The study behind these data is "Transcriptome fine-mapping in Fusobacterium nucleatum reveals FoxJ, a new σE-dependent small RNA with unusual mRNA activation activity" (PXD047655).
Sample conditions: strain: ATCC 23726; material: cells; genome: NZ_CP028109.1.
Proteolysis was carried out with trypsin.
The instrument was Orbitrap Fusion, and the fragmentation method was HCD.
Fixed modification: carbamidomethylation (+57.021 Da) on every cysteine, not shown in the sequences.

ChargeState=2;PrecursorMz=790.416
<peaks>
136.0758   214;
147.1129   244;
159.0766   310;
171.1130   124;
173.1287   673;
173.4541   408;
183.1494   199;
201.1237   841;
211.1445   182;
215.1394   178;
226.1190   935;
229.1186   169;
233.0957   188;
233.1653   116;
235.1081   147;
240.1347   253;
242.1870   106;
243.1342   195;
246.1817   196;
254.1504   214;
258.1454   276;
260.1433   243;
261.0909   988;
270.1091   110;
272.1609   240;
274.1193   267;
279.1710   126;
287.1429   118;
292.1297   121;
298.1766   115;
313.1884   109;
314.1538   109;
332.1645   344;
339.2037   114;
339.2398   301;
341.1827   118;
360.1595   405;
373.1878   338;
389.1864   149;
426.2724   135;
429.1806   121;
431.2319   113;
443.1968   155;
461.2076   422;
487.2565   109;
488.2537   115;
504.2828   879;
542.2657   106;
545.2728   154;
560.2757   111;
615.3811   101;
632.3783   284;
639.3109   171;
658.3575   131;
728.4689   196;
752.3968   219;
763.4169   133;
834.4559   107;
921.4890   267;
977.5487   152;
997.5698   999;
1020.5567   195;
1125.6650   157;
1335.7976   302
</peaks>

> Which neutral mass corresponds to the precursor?
1578.817 Da. Working: subtract the proton mass 1.00728 from the m/z, then multiply by 2.

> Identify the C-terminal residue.
Leucine or isoleucine, i.e. L/I.

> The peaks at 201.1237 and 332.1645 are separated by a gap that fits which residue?
Peak-to-peak difference 131.0408; matches methionine (M), residue mass 131.0405.

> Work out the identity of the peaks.
ion	m/z
y2 +FI	279.1710
y4 +PQ	504.2828
y5 +K	632.3783
y6 +M	763.4169
y7 +A	834.4559
y8 +S	921.4890
y9 +V	1020.5567
b2 +SI	201.1237
b3 +M	332.1645
b4 +E	461.2076
b5 +V	560.2757
y4-NH3	487.2565
b3-H2O	314.1538
b4-H2O	443.1968
b5-H2O	542.2657
a2	173.1287
internal-VSA-H2O	240.1347
internal-VSA	258.1454
internal-MEV	360.1595
internal-PQF	373.1878
internal-VSAM	389.1864

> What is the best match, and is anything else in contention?
SIMEVVSAMKPQFI - confident, 99%

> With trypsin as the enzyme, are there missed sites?
None present.